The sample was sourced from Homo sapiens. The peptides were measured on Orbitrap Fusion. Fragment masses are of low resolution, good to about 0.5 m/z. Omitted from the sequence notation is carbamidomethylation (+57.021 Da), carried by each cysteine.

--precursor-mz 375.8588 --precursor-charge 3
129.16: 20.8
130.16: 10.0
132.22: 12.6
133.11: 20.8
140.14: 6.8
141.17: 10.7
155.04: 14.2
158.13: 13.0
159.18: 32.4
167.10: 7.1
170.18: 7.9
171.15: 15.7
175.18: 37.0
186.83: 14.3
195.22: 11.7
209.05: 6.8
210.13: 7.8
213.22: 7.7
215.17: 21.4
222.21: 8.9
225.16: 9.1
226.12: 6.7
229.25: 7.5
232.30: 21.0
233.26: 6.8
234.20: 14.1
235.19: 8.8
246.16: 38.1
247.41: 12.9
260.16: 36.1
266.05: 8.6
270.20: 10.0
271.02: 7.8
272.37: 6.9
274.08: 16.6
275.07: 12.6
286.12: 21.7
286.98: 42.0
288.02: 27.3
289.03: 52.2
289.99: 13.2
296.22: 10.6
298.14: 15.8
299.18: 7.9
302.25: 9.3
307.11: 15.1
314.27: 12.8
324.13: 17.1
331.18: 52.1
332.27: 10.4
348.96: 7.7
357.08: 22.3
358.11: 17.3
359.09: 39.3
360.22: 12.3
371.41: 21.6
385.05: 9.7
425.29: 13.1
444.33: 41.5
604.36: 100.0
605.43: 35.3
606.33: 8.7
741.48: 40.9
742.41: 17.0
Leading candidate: (+42.01)-T(+79.97)VKACLRR
Probability: 90%
Alternative assignments: -
Mods: acetylation on the N-terminus and phosphorylation on T1
Precursor error: +1.8 ppm
Explained intensity: 24%
Stretches of unproven order: T1-A4
Peak assignments:
y1	175.18
y2	331.18
y3	444.33
y4	604.36
y1-NH3	158.13
b2-H3PO4	225.16
y4 isotope	605.43